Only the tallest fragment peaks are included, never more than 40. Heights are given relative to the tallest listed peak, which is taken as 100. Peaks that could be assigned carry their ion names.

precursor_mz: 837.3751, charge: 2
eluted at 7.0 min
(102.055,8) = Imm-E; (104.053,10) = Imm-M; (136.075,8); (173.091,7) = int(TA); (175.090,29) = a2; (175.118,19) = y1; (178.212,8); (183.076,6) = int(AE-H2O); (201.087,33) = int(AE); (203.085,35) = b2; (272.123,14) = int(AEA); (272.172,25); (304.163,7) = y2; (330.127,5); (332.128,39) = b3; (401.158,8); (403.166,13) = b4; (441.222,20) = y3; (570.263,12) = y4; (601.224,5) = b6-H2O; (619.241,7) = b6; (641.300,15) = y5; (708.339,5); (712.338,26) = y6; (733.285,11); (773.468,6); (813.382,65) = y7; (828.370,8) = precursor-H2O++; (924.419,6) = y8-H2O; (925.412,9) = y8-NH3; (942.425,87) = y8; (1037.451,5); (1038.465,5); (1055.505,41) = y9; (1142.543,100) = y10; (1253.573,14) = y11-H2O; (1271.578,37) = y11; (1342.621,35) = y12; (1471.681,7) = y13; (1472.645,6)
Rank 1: MAEAESLETAAEHER (confident, 99%)
Precursor mass error: -0.4 ppm
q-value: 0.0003

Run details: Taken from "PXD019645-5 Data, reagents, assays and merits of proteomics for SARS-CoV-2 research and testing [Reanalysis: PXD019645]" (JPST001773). Deep-scale proteomes of cell line models used in SARS-CoV-2 research (Calu-3, Caco-2, ACE2-transfected A549, Vero E6) and proteome changes upon viral infection of Vero E6 cells, reanalysed here. Peptides were generated by digestion with trypsin. Spectrometer: Orbitrap Fusion Lumos.